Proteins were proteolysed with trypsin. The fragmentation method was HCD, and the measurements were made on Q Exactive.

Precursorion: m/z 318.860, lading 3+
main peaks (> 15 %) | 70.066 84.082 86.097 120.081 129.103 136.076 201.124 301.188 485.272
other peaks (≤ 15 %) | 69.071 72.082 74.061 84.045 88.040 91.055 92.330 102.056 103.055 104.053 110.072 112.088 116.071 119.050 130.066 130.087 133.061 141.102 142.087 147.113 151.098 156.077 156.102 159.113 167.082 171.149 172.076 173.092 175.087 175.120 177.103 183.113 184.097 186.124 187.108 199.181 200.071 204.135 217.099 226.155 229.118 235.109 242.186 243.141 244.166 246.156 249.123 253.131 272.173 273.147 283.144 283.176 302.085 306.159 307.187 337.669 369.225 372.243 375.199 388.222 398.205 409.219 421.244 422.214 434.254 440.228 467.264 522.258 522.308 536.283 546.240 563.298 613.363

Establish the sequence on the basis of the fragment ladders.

For precursor m/z 318.860 and charge 3+: neutral mass 953.558 Da.

y ladder, starting at 19.018 for water plus a proton, read from the C-terminus:
y1 147.113: +128.095 = K
y2 204.135: +57.022 = G
y3 301.188: +97.053 = P
y4 388.222: +87.034 = S
y5 485.272: +97.050 = P
y6 613.363: +128.091 = K
Spacing between the final y ion and MH+: 341.20 = an unread stretch

From these steps alone: (341.20 Da)KPSPGK.

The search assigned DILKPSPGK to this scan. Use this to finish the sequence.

341.20 = DIL (calculated 341.195)
Its calculated mass is 953.555 Da, and the precursor gives 953.558.

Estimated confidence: 0.99
Annotation:
147.113 y1
74.061 y1^2
204.135 y2
301.188 y3
151.098 y3^2
388.222 y4
485.272 y5
243.141 y5^2
613.363 y6
307.187 y6^2
229.118 b2
129.103 y1-H2O
130.087 y1-NH3
186.124 y2-H2O
187.108 y2-NH3
283.176 y3-H2O
467.264 y5-H2O
88.040 a1
201.124 a2
226.155 internal-KP
242.186 internal-LK
70.066 imm P
84.082 imm K-NH3
86.097 imm L/I